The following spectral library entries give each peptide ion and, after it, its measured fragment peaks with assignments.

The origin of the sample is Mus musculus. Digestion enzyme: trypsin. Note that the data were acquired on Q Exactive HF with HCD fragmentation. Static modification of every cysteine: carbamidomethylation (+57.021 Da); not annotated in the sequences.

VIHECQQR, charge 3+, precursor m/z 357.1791
110.0717	1000 Imm-H
112.0873	76 Imm-R-NH3
115.0869	79
116.0710	79
126.0553	49
129.0662	63
129.1025	294
130.0865	68
147.1131	61
156.5929	41
157.1086	50 y1-H2O
158.0926	132 y1-NH3
166.0613	189
171.0764	44
173.1343	154
175.1192	695 y1
178.1340	82
185.1650	61 a2
189.0872	149
197.1285	47
203.0928	86
209.1035	104
217.0822	97
221.1035	81
223.1555	149 internal IH-CO
226.1187	101
229.1299	53
231.1243	51
234.1240	114
239.1142	79 internal HE-CO
246.1565	56
249.0985	73 internal HE-H2O
251.1504	278 internal IH
267.1090	114 internal HE
285.0099	57
286.1512	72 y2-NH3
287.0062	181
295.1515	48
303.1778	111 y2
303.2139	50
304.1763	70
312.1779	169
322.1873	57
350.2193	48 b3
359.1826	61
380.1929	53 internal IHE
383.2153	376
411.1780	57
414.2100	110 y3-NH3
420.6750	71 y6-NH3(2+)
429.1883	232 y6(2+)
431.2369	52 y3
443.2611	54
446.2153	41
489.2787	54
496.2997	121
497.3027	143
557.2935	49
574.2402	84 y4-NH3
575.2587	72
591.2679	216 y4
702.3002	49 y5-H2O
703.2818	142 y5-NH3
720.3105	375 y5
Estimated confidence: confident

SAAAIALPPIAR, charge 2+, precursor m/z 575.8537
110.0718	158
115.0871	146
120.0812	309
129.1026	880
130.0865	132
131.0819	311 a2
136.0759	253
141.1024	120
143.1182	122
147.1132	123
157.0973	122
157.1339	133
158.0927	259 y1-NH3
159.0768	395 b2
167.0818	116
173.0925	155
175.1193	678 y1
183.1496	154
185.0924	309
185.1289	102
186.1241	119
199.1081	261
201.1237	398
204.1347	114
212.1034	125 b3-H2O
217.1371	101
227.1031	278
229.1186	116
230.1140	623 b3
242.1502	101
247.1080	395
254.1140	172
256.1658	169 internal AAI
272.1242	116
275.1030	172
283.1406	132 b4-H2O
284.1241	138
301.1510	315 b4
301.1875	296
325.1512	123
343.1613	105
345.2250	294
358.1612	116
404.1460	182
414.2360	119 b5
448.2563	118
456.2572	121
473.2841	471
504.2798	104
536.3187	154 y5-NH3
547.3248	135
553.3468	1000 y5
586.3681	528
617.3619	100
666.4326	266 y6
697.4019	163
715.4125	271
737.4686	788 y7
764.4302	114
812.4646	171
850.5521	308 y8
865.4780	108
921.5896	140 y9
1017.5607	130
Estimated confidence: confident